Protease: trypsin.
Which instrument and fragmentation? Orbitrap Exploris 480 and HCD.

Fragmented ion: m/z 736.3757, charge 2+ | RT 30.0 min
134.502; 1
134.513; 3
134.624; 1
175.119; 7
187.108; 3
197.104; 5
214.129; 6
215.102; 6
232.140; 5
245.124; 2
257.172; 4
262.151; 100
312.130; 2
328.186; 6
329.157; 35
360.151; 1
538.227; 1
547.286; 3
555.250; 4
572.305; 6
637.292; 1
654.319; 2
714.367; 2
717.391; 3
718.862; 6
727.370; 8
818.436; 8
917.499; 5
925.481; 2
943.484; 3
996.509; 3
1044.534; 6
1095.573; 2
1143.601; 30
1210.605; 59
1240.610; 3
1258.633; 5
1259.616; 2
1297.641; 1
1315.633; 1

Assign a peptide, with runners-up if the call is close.
GRDPEVTGLAVDSR
Match confidence: 0.99

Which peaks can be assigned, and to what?
175.119 (y1), 187.108 (internal VD-CO), 197.104 (b2-NH3), 214.129 (b2), 215.102 (internal VD), 245.124 (y2-NH3), 262.151 (y2), 312.130 (b3-NH3), 329.157 (b3), 360.151 (y3-NH3), 538.227 (b5-NH3), 547.286 (y5), 555.250 (b5), 572.305 (y11²⁺), 637.292 (b6-NH3), 654.319 (b6), 717.391 (y7), 727.370 (precursor-H2O²⁺), 818.436 (y8), 917.499 (y9), 925.481 (b9), 996.509 (b10), 1095.573 (b11), 1143.601 (y11), 1210.605 (b12), 1240.610 (y12-H2O), 1258.633 (y12), 1297.641 (b13)